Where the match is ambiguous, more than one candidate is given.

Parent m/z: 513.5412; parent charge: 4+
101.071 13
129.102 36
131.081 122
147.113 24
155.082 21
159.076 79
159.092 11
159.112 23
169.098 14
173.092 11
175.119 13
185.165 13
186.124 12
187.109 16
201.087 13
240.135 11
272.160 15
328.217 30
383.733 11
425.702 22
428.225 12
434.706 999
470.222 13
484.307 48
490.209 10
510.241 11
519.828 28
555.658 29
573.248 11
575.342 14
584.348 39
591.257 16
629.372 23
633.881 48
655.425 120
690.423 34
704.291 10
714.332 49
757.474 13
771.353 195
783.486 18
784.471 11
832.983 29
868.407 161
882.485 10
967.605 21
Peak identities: [(655.425, "y6+"), (328.217, "y6++"), (555.658, "y15+++"), (832.983, "y15++"), (159.112, "a2+"), (783.486, "y7+"), (187.109, "b2+"), (169.098, "b2-H2O+"), (101.071, "imm Q"), (175.119, "y1+"), (240.135, "b3-H2O+"), (784.471, "y14++"), (383.733, "y7-NH3++"), (159.092, "imm W"), (882.485, "b9+")]
Sequence: VSAEPGKVNWSLQPGVKVR [very likely, 90%]
Modifications: none; Precursor error: +1.6 ppm; Intensity explained: 14%; Backbone bonds with an ion: 7 of 18; Measured neutral mass: 2050.136 Da; Order not fixed by the main ion series: V1-S2, A3-E4, G6-N9, W10-L12, P14-V18
Another precursor seems to contribute: SAPGGFMTMK [z=2] - y1+ 147.113, b2+ 159.076, y4+ 510.241, y6+ 714.332, y7+ 771.353, y8+ 868.407

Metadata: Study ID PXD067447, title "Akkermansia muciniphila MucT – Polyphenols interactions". Sample: Akkermansia muciniphila ATCC BAA-835. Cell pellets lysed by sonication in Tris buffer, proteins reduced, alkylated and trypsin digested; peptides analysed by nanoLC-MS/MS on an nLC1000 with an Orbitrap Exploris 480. Recorded for this sample: strain: MucT (ATCC BAA-835); material: cells; medium: basal medium; treatment: vehicle control; time: 12 h. Proteolytic enzyme: trypsin. Instrument: Orbitrap Exploris 480 (fragmentation by HCD).